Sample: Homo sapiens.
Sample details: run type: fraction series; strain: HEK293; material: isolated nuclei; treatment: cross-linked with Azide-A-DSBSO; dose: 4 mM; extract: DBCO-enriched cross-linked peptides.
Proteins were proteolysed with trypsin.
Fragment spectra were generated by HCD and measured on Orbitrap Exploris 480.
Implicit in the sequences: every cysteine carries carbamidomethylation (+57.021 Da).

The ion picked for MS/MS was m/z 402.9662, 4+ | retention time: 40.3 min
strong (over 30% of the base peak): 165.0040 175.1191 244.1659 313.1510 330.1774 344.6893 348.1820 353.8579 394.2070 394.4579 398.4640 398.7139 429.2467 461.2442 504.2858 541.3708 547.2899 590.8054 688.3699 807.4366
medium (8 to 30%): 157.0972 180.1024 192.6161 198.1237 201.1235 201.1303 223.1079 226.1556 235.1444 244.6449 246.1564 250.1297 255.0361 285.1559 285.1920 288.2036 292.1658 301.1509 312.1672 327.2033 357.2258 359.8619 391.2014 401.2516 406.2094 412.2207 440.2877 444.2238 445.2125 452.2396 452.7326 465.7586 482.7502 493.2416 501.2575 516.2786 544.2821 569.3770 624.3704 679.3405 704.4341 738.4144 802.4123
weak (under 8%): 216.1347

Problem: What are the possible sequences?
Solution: KSNVSYKNPSLM[Oxidation]PK
P(correct): 0.99
Competing matches: none close

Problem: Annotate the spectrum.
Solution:
ion	m/z
b2-H2O+	198.1237
int(SL)	201.1235
b2+	216.1347
y2-H2O+	226.1556
y2+	244.1659
b5-NH3++	250.1297
int(YK)	292.1658
int(SNV)	301.1509
b3-H2O+	312.1672
b3-NH3+	313.1510
y3-CH4SO+	327.2033
b3+	330.1774
y6++	344.6893
y3+	391.2014
y10+++	394.2070
prec-H2O++++	398.4640
prec-NH3++++	398.7139
a4+	401.2516
int(YKN)	406.2094
b4-NH3+	412.2207
b4+	429.2467
y4-CH4SO+	440.2877
int(PSLM[Oxidation])	445.2125
b8-H2O++	452.2396
b8-NH3++	452.7326
b8++	461.2442
y8++	465.7586
int(SYKN)	493.2416
b9-NH3++	501.2575
y4+	504.2858
b5+	516.2786
b10-H2O++	544.2821
y9++	547.2899
y10++	590.8054
y6-CH4SO+	624.3704
b6+	679.3405
y6+	688.3699
y7-CH4SO+	738.4144
y7+	802.4123
b7+	807.4366

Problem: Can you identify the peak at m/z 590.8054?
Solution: Assignment for m/z 590.8054: y10++, i.e. the last 10 residues (SYKNPSLMPK), charge 2+.